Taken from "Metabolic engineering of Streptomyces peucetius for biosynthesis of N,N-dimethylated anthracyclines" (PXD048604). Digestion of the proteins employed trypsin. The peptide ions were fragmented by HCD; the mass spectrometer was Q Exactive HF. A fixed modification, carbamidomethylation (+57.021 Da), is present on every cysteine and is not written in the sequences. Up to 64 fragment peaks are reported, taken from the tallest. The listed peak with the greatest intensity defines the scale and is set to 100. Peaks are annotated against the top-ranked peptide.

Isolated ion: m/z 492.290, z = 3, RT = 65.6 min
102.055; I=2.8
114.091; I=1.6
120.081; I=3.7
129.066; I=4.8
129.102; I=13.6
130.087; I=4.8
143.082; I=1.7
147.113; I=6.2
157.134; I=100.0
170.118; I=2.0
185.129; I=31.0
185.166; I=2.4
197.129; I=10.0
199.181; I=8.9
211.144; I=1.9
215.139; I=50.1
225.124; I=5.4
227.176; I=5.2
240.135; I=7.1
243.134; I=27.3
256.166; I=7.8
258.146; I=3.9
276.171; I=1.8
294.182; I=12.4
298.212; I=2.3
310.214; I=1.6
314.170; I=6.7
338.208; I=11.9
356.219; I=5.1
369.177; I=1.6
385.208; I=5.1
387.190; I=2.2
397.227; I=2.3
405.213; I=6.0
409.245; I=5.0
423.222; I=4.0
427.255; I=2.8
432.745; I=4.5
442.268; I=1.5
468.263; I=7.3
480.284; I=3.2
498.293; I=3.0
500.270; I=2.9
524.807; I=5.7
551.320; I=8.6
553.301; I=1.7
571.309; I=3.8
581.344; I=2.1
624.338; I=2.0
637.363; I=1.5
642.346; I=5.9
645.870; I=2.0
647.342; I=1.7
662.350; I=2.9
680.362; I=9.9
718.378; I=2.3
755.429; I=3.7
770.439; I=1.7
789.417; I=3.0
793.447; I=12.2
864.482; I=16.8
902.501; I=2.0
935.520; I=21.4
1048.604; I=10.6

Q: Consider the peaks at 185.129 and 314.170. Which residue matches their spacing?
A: The gap comes to 129.041. The residue that fits is glutamate (E), residue mass 129.043.

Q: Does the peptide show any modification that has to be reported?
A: Nope.

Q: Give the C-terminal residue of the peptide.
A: Lysine (K)

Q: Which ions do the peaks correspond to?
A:
157.134,a(2)
215.139,int(IE-CO)
185.129,b(2)
243.134,int(IE)
935.520,y(8)
864.482,y(7)
129.102,y(1)-H2O
294.182,y(2)
793.447,y(6)
338.208,int(IEI-H2O)
1048.604,y(9)
680.362,y(5)
199.181,int(IL-CO)
551.320,y(4)
256.166,int(LAA)
468.263,y(8)(2+)
240.135,int(EK-H2O)
314.170,b(3)
147.113,y(1)
405.213,y(3)-H2O
524.807,y(9)(2+)
225.124,int(IE-H2O)
227.176,int(IL)
385.208,int(AALE)
356.219,int(IEI)
409.245,b(4)-H2O
130.087,y(1)-NH3
432.745,y(7)(2+)
423.222,y(3)
258.146,int(EK)
120.081,F immonium
662.350,y(5)-H2O
500.270,int(LEKE)
427.255,b(4)
102.055,E immonium
397.227,y(6)(2+)
298.212,int(ILA)
387.190,int(EKE)
581.344,y(10)(2+)
645.870,y(11)(2+)
276.171,y(2)-H2O
143.082,int(AA)
369.177,int(EKE-H2O)
442.268,int(ALEK)
637.363,y(11)-NH3(2+)

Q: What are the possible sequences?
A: {"AIEILAALEKEFK": "near certain, 99%"}